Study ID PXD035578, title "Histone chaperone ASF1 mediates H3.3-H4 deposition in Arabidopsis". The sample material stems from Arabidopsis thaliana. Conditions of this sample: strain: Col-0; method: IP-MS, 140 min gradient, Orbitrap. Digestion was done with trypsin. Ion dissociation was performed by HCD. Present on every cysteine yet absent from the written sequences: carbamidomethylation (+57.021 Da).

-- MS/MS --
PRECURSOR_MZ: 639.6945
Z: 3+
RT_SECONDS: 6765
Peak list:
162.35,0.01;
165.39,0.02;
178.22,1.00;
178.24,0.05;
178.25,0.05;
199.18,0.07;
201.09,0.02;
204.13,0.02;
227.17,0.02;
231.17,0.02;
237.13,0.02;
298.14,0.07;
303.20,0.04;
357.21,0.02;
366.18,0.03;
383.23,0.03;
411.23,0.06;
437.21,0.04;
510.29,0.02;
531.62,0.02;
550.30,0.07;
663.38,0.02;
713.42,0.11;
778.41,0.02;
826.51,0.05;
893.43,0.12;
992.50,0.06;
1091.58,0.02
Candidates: {"VHEAILDDVVLPAEIVGK": 0.99}
Mods: none
Theoretical neutral mass: 1916.0619 Da
Share of listed intensity explained: 38%
Source protein: Small ribosomal subunit protein eS7z (RPS7A, Q9C514)
Organism: Arabidopsis thaliana
Observed mass: 1916.062 Da
Peptide ends: one end was not made by the enzyme
Order not shown by the fragments: V1-H2, P12-I15, G17-K18
Fragment matches:
893.43 → b(8)
713.42 → y(7)
298.14 → int PAE
550.30 → b(5)
992.50 → b(9)
411.23 → int LPAE
826.51 → y(8)
303.20 → y(3)
437.21 → b(4)
366.18 → b(3)
237.13 → b(2)
357.21 → y(7)^2
663.38 → b(6)
1091.58 → b(10)
510.29 → int PAEIV
778.41 → b(7)
204.13 → y(2)